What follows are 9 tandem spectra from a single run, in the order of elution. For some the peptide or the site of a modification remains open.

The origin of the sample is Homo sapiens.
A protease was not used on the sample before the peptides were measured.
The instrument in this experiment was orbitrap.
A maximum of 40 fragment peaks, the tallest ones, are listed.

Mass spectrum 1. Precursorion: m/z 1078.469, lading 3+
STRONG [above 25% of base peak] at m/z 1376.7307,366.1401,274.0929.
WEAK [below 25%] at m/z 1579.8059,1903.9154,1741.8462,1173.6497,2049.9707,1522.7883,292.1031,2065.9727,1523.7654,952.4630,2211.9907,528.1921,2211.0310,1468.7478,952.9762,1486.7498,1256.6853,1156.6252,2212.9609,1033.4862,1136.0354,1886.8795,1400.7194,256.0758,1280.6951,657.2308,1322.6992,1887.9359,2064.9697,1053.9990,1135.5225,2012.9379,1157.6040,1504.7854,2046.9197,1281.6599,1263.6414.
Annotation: -
First choice: unknown
Measured neutral mass: 3232.385 Da

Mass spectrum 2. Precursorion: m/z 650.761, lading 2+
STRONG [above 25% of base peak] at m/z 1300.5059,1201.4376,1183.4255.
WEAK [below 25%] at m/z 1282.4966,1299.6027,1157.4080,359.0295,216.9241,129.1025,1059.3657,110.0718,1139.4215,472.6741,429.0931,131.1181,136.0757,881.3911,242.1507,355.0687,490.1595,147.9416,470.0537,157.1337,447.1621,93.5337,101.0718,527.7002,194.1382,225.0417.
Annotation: -
First choice: no reliable match
Measured neutral mass: 1299.507 Da

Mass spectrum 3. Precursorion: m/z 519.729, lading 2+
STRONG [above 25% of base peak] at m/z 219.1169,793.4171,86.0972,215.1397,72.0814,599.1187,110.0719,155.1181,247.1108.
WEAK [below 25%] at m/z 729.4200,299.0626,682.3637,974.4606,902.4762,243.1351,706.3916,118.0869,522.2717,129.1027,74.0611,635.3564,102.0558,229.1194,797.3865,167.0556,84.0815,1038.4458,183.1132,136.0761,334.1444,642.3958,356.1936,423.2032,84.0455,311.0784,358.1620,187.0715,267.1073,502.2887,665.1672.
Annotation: -
First choice: no confident match
Measured neutral mass: 1037.443 Da

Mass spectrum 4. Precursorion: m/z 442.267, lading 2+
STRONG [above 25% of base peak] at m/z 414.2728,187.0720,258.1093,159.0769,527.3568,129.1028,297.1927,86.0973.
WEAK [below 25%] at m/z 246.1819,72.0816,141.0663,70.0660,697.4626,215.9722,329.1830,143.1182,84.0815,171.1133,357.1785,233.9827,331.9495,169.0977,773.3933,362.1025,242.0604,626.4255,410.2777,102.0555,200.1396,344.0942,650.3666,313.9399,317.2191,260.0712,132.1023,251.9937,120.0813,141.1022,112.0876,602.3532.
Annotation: y3 +GLK 317.22, y4 +P 414.27, y5 +L 527.36, y7 +LG 697.46, b2 +GE 187.07, b4 +LG 357.18, y1-H2O 129.10, a2 159.08, a4 329.18, int LG-CO 143.12, int LG 171.11, Imm-P 70.07, Imm-K-NH3 84.08, Imm-L/I 86.10, Imm-E 102.06
First choice: GELGLPGLK - probable
PTMs: none; Measured neutral mass: 882.519 Da

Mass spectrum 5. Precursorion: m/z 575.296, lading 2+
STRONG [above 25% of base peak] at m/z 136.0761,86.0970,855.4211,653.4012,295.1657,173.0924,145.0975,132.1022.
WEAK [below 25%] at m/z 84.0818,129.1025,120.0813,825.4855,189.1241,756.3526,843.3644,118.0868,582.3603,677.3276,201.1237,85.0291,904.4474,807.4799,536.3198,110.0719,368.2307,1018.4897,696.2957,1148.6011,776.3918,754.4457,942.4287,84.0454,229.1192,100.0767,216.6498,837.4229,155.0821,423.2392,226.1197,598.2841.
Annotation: y1 +I 132.10, y2 +Y 295.17, b5 598.28, b7 +TG 756.35, b8 +V 855.42, b9 +Y 1018.49, Imm-E-H2O 84.05, Imm-K-NH3 84.08, Imm-L/I 86.10, Imm-Y 136.08
First choice: KENPETGVYI - probable
PTMs: none; Measured neutral mass: 1148.577 Da

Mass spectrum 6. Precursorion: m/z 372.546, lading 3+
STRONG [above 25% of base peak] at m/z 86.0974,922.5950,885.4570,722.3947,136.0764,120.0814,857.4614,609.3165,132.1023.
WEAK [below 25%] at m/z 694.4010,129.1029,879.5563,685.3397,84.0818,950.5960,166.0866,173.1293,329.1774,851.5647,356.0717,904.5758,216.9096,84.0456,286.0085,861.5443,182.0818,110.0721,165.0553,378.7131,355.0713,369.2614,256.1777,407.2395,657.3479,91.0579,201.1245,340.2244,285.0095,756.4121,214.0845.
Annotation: -
First choice: none found
Measured neutral mass: 1114.616 Da

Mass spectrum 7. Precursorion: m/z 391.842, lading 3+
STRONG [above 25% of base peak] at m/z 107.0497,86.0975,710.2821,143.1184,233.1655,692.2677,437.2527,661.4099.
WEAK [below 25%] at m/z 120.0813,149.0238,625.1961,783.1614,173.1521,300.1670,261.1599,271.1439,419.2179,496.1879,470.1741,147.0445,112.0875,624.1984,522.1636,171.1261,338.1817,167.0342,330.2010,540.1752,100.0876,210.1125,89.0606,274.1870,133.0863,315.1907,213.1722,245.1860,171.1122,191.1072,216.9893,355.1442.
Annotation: -
First choice: none found
Measured neutral mass: 1172.504 Da

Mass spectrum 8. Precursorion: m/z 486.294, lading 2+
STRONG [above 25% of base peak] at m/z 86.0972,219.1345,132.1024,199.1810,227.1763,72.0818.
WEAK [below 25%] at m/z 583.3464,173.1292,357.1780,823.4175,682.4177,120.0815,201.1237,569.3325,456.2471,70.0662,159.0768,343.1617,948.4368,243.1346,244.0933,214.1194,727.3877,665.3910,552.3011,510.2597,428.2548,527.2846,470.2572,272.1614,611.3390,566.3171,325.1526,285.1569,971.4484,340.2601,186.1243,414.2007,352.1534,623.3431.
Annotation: y1 +L 132.10, y2 +S 219.13, b2 +LL 227.18, b3 +I 340.26, b5 +EN 583.35, b6 +V 682.42, y2-H2O 201.12, y3-H2O 272.16, b5-NH3 566.32, b6-NH3 665.39, a2 199.18, int AS 159.08, int NV-CO 186.12, int NV 214.12, int IE 243.13, int EN 244.09, int NVA 285.16, int ENV-H2O 325.15, int ENV 343.16, int IEN 357.18, int ENVA 414.20, int IENV 456.25, Imm-V 72.08, Imm-L/I 86.10
First choice: LLIENVASL - probable
PTMs: none; Measured neutral mass: 970.573 Da

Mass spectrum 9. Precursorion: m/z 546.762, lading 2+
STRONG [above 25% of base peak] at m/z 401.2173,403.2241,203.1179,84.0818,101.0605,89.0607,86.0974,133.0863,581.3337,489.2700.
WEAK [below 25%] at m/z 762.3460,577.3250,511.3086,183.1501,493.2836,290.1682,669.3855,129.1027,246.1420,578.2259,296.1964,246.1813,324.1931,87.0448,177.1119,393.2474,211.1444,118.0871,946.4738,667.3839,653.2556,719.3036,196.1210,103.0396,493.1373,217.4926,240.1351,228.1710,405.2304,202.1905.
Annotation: -
First choice: unidentified
Measured neutral mass: 1091.509 Da